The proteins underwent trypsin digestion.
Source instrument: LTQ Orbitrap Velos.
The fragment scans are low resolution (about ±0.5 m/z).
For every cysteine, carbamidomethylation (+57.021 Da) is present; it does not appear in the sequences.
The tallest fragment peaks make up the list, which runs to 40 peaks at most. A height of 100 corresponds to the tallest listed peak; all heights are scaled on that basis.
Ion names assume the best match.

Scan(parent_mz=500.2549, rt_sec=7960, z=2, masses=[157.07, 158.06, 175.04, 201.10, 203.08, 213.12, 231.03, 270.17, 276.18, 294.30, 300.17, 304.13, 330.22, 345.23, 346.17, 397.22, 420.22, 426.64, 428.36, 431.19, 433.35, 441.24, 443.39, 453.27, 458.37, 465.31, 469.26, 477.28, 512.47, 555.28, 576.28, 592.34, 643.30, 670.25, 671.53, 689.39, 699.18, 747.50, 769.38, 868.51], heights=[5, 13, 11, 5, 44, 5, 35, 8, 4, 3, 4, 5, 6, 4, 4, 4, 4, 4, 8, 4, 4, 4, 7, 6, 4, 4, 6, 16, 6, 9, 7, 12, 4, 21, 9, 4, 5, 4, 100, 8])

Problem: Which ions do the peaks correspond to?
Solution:
  555.28 y4
  670.25 y5
  769.38 y6
  868.51 y7
  231.03 b2
  330.22 b3
  592.34 b5
  213.12 b2-H2O
  203.08 a2

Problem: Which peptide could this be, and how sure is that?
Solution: MVVDFFNK [0.95]

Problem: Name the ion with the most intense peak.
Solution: m/z 769.38 is due to y6, that is, the last 6 residues (VDFFNK), charge 1+.

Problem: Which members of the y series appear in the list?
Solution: y4, y5, y6 and y7.

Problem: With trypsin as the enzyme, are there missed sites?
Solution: No.